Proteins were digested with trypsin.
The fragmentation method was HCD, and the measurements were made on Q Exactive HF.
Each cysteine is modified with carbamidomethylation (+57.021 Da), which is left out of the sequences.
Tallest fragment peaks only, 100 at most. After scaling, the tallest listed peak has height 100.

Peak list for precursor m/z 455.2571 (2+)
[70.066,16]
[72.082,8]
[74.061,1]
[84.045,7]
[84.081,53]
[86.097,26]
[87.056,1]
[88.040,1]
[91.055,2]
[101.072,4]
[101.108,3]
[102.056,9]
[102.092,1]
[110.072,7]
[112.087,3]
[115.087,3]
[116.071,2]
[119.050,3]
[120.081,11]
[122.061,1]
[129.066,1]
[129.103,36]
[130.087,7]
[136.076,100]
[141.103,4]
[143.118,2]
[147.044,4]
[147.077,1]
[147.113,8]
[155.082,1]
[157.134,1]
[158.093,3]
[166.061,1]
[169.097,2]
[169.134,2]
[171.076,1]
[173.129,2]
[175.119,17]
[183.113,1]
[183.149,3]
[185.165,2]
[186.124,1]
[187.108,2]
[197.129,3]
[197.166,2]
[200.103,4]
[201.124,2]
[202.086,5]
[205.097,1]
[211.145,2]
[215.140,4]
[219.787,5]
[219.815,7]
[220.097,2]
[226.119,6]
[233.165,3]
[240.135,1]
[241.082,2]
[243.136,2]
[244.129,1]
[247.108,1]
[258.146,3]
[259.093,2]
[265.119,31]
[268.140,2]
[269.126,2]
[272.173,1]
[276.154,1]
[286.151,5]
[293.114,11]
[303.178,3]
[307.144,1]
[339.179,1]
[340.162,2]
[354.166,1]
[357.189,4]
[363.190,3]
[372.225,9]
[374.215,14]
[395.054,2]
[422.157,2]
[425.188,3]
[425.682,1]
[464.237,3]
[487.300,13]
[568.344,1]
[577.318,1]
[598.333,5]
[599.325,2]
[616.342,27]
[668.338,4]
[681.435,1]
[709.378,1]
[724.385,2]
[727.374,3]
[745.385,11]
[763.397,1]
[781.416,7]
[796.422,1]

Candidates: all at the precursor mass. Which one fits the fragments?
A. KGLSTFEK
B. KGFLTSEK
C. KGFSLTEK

B; KGFLTSEK. Matched fragment ions of the b and y series: 6 for A, 9 for B and 7 for C.

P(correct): 0.99
Ions assigned: 147.11 y1+, 276.15 y2+, 363.19 y3+, 464.24 y4+, 577.32 y5+, 724.39 y6+, 781.42 y7+, 186.12 b2+, 763.40 b7+, 129.10 y1-H2O+, 130.09 y1-NH3+, 258.15 y2-H2O+, 169.10 b2-NH3+, 616.34 b6-H2O+, 745.39 b7-H2O+, 101.11 a1+, 74.06 immonium T, 84.05 immonium E-H2O, 84.08 immonium K-NH3, 86.10 immonium L/I, 102.06 immonium E, 120.08 immonium F